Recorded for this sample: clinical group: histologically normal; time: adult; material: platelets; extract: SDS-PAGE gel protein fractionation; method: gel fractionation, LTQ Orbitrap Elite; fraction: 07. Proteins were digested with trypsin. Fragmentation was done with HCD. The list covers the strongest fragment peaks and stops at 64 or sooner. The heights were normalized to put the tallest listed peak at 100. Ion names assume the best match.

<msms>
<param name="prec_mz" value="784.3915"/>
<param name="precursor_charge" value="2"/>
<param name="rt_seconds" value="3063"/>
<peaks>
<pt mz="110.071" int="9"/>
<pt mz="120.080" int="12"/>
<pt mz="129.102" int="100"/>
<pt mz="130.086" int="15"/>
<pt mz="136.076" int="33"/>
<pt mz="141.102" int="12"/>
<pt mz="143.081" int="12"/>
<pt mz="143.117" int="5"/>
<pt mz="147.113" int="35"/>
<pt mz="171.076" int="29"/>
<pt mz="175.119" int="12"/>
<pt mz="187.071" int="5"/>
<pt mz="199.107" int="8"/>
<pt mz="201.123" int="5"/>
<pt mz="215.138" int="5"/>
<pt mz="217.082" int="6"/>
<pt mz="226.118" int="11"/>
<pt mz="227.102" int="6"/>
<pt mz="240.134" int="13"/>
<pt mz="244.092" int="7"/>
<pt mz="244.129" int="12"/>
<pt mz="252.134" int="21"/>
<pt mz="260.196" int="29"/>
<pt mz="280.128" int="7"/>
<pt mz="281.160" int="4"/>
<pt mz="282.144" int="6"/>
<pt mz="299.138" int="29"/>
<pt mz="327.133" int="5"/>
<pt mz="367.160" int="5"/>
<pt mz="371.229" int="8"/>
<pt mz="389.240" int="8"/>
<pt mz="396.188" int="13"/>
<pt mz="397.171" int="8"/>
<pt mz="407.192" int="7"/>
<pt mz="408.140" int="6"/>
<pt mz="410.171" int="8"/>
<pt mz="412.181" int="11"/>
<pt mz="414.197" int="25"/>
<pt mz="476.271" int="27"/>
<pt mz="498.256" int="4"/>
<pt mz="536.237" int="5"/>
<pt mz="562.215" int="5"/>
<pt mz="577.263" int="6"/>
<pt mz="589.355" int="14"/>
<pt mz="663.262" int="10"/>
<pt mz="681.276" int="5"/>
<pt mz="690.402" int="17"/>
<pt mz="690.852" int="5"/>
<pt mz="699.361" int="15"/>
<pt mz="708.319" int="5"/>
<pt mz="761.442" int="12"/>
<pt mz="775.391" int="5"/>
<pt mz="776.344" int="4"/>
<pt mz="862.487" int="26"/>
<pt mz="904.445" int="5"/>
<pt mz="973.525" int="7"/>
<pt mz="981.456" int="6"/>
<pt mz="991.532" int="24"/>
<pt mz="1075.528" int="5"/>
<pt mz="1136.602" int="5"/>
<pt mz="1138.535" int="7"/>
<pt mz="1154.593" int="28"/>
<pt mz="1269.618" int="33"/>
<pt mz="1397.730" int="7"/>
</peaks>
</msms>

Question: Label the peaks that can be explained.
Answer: 147.113 y1 | 260.196 y2 | 389.240 y3 | 476.271 y4 | 589.355 y5 | 690.402 y6 | 761.442 y7 | 862.487 y8 | 991.532 y9 | 1154.593 y10 | 1269.618 y11 | 699.361 y12 2+ | 171.076 b1 | 414.197 b3 | 577.263 b4 | 129.102 y1-H2O | 130.086 y1-NH3 | 371.229 y3-H2O | 973.525 y9-H2O | 690.852 y12-NH3 2+ | 281.160 b2-H2O | 282.144 b2-NH3 | 396.188 b3-H2O | 397.171 b3-NH3 | 143.081 a1 | 775.391 parent-H2O 2+ | 201.123 internal LS | 215.138 internal TL | 217.082 internal SE | 244.129 internal KD | 407.192 internal KDY | 408.140 internal DYE | 536.237 internal KDYE | 136.076 Imm-Y

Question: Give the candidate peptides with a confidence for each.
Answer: [+42.0106]-QKDYETATLSEIK
Posterior probability: 0.90
Other contenders: n/a

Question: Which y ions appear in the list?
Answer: y1, y2, y3, y4, y5, y6, y7, y8, y9, y10, y11 and y12.